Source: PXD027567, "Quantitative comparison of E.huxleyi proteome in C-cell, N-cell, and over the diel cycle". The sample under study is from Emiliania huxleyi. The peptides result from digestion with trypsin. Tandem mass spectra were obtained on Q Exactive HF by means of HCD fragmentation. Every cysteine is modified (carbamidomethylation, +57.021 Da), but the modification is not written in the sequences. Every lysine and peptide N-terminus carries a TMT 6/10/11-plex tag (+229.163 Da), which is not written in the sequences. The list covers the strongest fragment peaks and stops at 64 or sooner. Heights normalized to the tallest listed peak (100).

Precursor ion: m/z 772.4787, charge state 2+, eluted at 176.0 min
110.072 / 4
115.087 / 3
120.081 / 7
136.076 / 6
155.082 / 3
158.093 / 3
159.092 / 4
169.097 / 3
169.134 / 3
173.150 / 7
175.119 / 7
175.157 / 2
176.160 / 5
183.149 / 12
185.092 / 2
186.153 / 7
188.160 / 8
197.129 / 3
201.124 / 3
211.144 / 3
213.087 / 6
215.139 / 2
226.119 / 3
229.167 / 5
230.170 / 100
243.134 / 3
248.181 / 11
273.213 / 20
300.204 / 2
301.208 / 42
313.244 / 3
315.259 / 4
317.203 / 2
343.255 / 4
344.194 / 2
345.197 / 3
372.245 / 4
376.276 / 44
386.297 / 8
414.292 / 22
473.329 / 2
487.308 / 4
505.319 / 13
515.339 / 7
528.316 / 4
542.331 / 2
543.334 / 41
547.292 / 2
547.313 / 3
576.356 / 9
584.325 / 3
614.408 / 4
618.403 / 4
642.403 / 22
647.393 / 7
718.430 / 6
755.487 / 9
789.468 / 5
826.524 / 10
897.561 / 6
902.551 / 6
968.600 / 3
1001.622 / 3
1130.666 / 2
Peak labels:
y1 376.276
y2 505.319
y3 576.356
y4 647.393
y5 718.430
y6 789.468
y7 902.551
y8 1001.622
y9 1130.666
b1 301.208
b2 414.292
b3 543.334
b4 642.403
b5 755.487
b6 826.524
b7 897.561
b8 968.600
y2-H2O 487.308
a1 273.213
a2 386.297
a3 515.339
a4 614.408
IE-CO internal 215.139
IE internal 243.134
whole tag 230.170
Proposed peptides:
1. AIEVLAAAAEK, 0.99
Elemental formula: C64[13C]8H124N14[15N]2O20; Theoretical neutral mass: 1542.9387 Da; Precursor mass error: +2.7 ppm; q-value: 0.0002; Neutral mass: 1542.943 Da; Order not fixed by the main ion series: none